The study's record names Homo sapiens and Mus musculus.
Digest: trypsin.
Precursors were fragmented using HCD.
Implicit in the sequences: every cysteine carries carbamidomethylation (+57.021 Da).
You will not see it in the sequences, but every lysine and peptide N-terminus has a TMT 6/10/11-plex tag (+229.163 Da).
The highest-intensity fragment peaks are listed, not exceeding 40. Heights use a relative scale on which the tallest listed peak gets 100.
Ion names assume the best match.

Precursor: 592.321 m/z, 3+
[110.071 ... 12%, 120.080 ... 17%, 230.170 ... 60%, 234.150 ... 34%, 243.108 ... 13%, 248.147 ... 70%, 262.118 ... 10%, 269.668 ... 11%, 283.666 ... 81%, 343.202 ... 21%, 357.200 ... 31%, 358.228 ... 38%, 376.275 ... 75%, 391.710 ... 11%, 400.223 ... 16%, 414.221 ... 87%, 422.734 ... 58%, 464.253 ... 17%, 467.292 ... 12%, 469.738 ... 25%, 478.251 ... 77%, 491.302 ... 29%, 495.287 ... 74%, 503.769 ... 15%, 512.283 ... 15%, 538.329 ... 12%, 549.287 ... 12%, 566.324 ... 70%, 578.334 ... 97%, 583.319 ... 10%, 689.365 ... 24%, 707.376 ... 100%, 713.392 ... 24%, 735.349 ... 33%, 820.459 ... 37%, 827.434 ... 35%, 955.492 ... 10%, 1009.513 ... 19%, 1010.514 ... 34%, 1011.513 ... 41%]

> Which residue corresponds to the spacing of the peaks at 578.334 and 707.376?
The difference is 129.042, which corresponds to glutamate (E), residue mass 129.043.

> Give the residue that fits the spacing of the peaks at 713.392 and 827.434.
The gap amounts to 114.042; the matching residue is asparagine (N) at residue mass 114.043.

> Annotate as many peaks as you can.
  376.275 y1+ +K
  491.302 y2+ +D
  578.334 y3+ +S
  707.376 y4+ +E
  820.459 y5+ +L
  358.228 b1+ +Q
  495.287 b2+ +H
  248.147 b2++
  566.324 b3+ +A
  283.666 b3++
  713.392 b4+ +F
  357.200 b4++
  827.434 b5+ +N
  414.221 b5++
  955.492 b6+ +Q
  478.251 b6++
  689.365 y4-H2O+
  469.738 b6-NH3++
  467.292 a2+
  538.329 a3+
  243.108 int(NQ)
  262.118 int(FN)
  110.071 immonium H
  120.080 immonium F
  230.170 whole tag

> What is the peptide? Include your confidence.
QHAFNQLESDK
Chance of being right: 99%

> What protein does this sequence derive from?
Polypeptide N-acetylgalactosaminyltransferase 16 (GALNT16, Q8N428, Homo sapiens), residues 88 to 98 (not unique: other genes encoding it, 1).

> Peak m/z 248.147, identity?
That peak, m/z 248.147, is b2++: the first 2 residues (QH), charge 2+.